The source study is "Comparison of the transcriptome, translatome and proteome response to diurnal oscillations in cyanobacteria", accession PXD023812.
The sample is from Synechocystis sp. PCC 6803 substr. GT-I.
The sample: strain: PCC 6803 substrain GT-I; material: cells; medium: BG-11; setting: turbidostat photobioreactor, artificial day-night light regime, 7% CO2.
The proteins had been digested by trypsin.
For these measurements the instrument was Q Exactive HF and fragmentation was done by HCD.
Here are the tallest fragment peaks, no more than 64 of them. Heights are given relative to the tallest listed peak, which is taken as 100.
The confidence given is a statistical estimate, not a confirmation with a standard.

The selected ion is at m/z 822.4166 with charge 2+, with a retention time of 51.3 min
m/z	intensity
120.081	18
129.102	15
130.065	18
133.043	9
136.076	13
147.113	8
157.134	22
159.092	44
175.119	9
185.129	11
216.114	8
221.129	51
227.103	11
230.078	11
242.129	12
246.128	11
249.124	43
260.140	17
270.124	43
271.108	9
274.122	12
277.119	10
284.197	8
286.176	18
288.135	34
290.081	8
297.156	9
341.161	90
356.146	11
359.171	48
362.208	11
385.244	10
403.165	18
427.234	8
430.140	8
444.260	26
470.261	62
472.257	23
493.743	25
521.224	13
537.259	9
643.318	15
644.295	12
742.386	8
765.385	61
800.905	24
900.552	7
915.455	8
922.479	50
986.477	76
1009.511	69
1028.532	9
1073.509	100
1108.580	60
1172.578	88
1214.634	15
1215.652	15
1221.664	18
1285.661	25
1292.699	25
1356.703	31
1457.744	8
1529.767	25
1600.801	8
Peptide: WTAIVSPM[+15.9949]VGTFYR
Certainty: 99%
Mods: oxidation on M8
Formula: C77H114N18O20S
Error: +0.5 ppm
Cleavages seen: 9 of 13
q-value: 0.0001
Source protein: Biotin carboxyl carrier protein of acetyl-CoA carboxylase (accB, Q55120)
Residues: 77-90
Organism: Synechocystis sp.
Measured neutral mass: 1642.819 Da
Residues the ladder does not order: P7-M8, G10-Y13
Fragment annotation:
ion	m/z
Imm-F	120.081
Imm-Y	136.076
internal AI-CO	157.134
Imm-W	159.092
y1	175.119
internal AI	185.129
internal TF-CO	221.129
internal TF	249.124
a2	260.140
b2-H2O	270.124
internal AIV	284.197
internal TAI	286.176
b2	288.135
b3-H2O	341.161
b3	359.171
internal TAIV	385.244
a4	444.260
b4	472.257
y8²⁺	493.743
y9²⁺	537.259
y5	643.318
y6	742.386
y8-CH4SO	922.479
y8	986.477
y9-CH4SO	1009.511
y9	1073.509
y10-CH4SO	1108.580
y10	1172.578
y11-CH4SO	1221.664
y11	1285.661
y12-CH4SO	1292.699
y12	1356.703
y13	1457.744